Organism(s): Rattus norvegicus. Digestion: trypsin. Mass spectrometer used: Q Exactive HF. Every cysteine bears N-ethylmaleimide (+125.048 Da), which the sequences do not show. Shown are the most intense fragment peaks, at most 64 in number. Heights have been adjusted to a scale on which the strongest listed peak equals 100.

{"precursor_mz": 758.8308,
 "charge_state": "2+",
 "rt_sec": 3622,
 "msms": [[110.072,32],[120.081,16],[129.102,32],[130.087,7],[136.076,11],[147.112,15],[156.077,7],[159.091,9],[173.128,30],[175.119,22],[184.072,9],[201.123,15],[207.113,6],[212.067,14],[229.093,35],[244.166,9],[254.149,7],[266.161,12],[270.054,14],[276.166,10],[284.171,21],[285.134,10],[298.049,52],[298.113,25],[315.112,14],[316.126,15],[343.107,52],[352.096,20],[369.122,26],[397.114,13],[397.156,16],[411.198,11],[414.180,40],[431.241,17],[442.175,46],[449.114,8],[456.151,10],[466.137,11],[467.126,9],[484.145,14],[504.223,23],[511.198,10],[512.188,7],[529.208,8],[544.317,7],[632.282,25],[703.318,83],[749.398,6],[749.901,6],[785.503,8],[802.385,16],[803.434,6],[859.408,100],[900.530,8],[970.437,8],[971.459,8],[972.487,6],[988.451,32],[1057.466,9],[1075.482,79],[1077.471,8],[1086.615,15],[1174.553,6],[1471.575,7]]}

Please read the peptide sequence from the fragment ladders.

Converting the precursor at m/z 758.8308 (2+) to neutral mass gives 1515.647 Da.

For the y series, read from the C-terminus and start from water plus a proton (19.018):
y1 175.119: +156.101 = R
y2 276.166: +101.047 = T
y3 504.223: +228.057 = C(+125.05)
y4 632.282: +128.059 = Q
y5 703.318: +71.036 = A
y6 802.385: +99.067 = V
y7 859.408: +57.023 = G
y8 988.451: +129.043 = E
y9 1075.482: +87.031 = S
y10 1174.553: +99.071 = V
Interval from the last y ion to the full peptide (MH+): 342.10 = a gap that fits C(+125.05) + N (order open)

In the b series, reading runs from the N-terminus and begins at a proton (1.007):
b2 343.107: +342.100 = a gap that fits C(+125.05) + N (order open)
b3 442.175: +99.068 = V
b4 529.208: +87.033 = S

Partial sequence: {342.100}VSEGVAQCTR.

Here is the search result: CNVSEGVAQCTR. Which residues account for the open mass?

- C[+125.0477]N: calculated 342.100, observed 342.100
Its calculated mass is 1515.645 Da, and the precursor gives 1515.647.

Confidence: 0.99
Ion assignments: {"y1": 175.119, "y2": 276.166, "y3": 504.223, "y4": 632.282, "y5": 703.318, "y6": 802.385, "y7": 859.408, "y8": 988.451, "y9": 1075.482, "y10": 1174.553, "b2": 343.107, "b3": 442.175, "b4": 529.208, "y8-H2O": 970.437, "y9-H2O": 1057.466, "b4-H2O": 511.198, "a2": 315.112, "a3": 414.180}
Probable co-eluting peptide: NNSLWDKLIFHK (2+), giving y1 147.112, b2 229.093, y2 284.171, b3 316.126, y3 431.241, y6 785.503, y7 900.530, y8 1086.615